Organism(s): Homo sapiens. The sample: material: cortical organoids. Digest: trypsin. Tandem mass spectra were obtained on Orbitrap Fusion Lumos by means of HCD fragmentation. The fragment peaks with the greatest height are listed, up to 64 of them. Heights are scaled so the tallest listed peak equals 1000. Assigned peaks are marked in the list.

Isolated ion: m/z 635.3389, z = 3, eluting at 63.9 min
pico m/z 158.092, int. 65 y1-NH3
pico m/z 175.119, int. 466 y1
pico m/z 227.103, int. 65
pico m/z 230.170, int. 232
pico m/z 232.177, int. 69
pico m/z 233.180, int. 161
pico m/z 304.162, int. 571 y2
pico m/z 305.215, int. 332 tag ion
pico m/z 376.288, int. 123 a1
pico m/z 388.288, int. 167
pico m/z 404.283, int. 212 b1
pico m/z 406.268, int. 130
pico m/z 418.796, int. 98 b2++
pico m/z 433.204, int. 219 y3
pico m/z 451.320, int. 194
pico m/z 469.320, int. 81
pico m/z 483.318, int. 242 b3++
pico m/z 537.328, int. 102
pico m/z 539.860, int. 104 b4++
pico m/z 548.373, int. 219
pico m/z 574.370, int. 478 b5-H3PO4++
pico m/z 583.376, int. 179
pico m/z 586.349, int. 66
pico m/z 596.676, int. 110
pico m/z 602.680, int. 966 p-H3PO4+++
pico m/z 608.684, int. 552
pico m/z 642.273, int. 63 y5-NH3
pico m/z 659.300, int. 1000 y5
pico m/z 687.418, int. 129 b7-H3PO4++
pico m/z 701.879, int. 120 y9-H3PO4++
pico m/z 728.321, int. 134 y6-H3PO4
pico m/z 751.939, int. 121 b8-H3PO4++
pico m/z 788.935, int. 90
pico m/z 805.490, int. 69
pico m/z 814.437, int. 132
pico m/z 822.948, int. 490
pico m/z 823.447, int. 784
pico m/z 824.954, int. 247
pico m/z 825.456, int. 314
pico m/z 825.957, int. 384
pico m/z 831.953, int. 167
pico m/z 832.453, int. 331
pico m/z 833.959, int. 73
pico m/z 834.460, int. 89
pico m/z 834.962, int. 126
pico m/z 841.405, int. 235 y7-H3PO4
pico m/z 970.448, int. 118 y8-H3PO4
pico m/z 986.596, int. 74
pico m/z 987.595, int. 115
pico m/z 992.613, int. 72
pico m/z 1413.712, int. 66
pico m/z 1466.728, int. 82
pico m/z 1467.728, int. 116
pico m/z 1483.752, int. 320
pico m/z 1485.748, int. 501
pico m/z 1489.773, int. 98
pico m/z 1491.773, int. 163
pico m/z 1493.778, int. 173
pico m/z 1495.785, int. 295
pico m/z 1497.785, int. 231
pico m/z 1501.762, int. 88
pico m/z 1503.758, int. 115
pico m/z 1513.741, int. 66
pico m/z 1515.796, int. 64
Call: [TMTpro]-VK[TMTpro]ELS[Phospho]PEEER
Estimated probability: 0.99
Precursor mass error: -0.0 ppm | Explained intensity: 41% | Cleavages seen: 8 of 9 | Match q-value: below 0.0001 | Protein's organism: Homo sapiens